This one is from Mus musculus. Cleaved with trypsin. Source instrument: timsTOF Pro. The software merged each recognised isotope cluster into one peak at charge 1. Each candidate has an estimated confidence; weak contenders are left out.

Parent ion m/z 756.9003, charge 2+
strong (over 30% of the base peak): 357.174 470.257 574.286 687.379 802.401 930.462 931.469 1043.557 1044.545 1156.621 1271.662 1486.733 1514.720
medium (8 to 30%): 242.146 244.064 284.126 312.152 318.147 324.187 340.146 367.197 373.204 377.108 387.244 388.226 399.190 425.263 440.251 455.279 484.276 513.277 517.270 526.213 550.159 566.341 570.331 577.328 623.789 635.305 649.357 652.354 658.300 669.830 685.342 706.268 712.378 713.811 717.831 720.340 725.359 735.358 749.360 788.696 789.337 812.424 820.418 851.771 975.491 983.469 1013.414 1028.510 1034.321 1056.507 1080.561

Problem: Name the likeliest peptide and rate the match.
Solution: LQDLLQDLGEAAAR
Confidence: confident

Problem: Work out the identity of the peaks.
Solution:
* 242.146 = b2
* 340.146 = b3-NH3
* 357.174 = b3
* 388.226 = y4
* 470.257 = b4
* 513.277 = y10-H2O 2+
* 517.270 = y5
* 574.286 = y6
* 687.379 = y7
* 802.401 = y8
* 930.462 = y9
* 1043.557 = y10
* 1156.621 = y11
* 1271.662 = y12

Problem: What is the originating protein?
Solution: Hexosaminidase D (Hexd, Q3U4H6), residues 458 to 471.

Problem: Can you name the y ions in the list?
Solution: y4, y5, y6, y7, y8, y9, y10, y11 and y12.

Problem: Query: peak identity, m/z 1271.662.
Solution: Peak at m/z 1271.662, assigned y12: the last 12 residues (DLLQDLGEAAAR), charge 1+.